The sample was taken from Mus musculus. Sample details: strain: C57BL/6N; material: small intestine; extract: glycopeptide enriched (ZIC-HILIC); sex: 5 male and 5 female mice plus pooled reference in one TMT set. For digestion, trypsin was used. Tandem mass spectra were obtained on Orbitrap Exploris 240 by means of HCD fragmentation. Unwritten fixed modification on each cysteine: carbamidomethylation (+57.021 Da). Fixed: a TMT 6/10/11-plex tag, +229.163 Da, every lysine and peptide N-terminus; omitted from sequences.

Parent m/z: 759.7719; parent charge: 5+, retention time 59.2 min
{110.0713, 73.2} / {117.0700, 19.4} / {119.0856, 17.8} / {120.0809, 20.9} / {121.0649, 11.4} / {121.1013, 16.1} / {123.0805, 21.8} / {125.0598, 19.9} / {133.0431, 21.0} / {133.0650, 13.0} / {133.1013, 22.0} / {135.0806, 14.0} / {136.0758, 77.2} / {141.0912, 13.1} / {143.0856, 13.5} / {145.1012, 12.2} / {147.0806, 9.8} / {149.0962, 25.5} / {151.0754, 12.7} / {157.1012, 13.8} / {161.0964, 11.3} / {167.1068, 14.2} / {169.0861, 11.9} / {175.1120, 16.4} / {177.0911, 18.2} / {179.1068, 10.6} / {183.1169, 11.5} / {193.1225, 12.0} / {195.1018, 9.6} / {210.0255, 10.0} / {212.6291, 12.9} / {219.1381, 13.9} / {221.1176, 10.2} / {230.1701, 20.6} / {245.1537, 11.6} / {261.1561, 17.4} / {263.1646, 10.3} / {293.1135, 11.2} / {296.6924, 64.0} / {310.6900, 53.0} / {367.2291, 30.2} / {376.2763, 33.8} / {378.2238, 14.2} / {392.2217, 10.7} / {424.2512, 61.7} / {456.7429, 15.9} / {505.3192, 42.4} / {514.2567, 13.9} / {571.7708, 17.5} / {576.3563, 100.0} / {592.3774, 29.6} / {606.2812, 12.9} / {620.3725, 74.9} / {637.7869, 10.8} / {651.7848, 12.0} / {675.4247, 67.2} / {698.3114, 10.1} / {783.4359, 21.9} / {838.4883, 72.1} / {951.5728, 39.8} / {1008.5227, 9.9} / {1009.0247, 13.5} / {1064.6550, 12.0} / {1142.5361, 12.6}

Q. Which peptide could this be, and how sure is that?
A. HGPVYEDDCFGCLSWSHSETHLLYVAEK (0.99)

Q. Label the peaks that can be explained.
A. 376.28 (y1), 505.32 (y2), 576.36 (y3), 675.42 (y4), 838.49 (y5), 951.57 (y6), 1064.66 (y7), 1008.52 (y15++), 367.23 (b1), 424.25 (b2), 212.63 (b2++), 261.16 (b3++), 620.37 (b4), 310.69 (b4++), 783.44 (b5), 392.22 (b5++), 456.74 (b6++), 514.26 (b7++), 1142.54 (b8), 571.77 (b8++), 651.78 (b9++), 592.38 (a4), 293.11 (internal YE), 110.07 (immonium H), 120.08 (immonium F), 133.04 (immonium C(cam)), 136.08 (immonium Y), 230.17 (cleaved tag), 1009.02 (y15++ M+1)

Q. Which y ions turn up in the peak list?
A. y1, y2, y3, y4, y5, y6, y7 and y15.